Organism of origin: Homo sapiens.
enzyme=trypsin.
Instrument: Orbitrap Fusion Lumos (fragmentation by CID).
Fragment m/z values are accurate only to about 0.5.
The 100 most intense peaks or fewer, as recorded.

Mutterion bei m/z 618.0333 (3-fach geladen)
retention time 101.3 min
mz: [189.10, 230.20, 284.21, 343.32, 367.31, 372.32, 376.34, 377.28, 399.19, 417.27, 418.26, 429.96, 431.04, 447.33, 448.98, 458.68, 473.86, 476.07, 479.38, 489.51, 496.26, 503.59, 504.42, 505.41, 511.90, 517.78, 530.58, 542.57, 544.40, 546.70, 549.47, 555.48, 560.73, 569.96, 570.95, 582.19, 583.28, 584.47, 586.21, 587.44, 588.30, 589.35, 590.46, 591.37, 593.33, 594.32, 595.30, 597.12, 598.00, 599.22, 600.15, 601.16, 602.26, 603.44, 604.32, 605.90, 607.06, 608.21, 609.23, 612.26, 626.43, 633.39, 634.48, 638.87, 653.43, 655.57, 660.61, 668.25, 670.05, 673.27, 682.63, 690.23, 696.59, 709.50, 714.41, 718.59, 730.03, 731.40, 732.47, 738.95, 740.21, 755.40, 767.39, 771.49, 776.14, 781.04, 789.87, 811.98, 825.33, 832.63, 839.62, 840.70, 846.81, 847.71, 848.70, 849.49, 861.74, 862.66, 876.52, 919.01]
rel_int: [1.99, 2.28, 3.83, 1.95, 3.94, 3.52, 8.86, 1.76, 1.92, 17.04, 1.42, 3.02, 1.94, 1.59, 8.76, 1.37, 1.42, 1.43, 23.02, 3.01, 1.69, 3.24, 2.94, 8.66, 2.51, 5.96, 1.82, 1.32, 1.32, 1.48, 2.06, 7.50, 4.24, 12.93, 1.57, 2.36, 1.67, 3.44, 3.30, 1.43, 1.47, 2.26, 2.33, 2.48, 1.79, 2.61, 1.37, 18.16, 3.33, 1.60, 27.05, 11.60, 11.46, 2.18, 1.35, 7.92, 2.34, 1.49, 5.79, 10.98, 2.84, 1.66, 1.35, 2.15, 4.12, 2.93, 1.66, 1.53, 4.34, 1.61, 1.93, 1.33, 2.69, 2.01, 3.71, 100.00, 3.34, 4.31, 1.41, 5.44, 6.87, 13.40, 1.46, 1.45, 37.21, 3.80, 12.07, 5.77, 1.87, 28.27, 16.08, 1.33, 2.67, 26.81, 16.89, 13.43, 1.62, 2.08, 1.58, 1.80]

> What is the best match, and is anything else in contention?
TSLDPSLEIYK(+229.16)K(+229.16) (confidence 99%)

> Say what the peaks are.
284.21 is b3-18 | 376.34 is y1 | 377.28 is y1+i | 417.27 is b4 | 418.26 is b4+i | 448.98 is y3^2 | 505.41 is y4^2 | 569.96 is y5^2 | 612.26 is precursor-18^3 | 626.43 is y6^2 | 670.05 is y7^2 | 714.41 is b7 | 718.59 is y8^2 | 738.95 is b11^2 | 776.14 is y9^2 | 832.63 is y10^2

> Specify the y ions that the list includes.
y1, y3, y4, y5, y6, y7, y8, y9 and y10.

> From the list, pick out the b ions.
b4, b7 and b11.

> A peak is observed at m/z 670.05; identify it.
The ion observed at m/z 670.05 is y7^2. It represents the last 7 residues (SLEIYKK), charge 2+.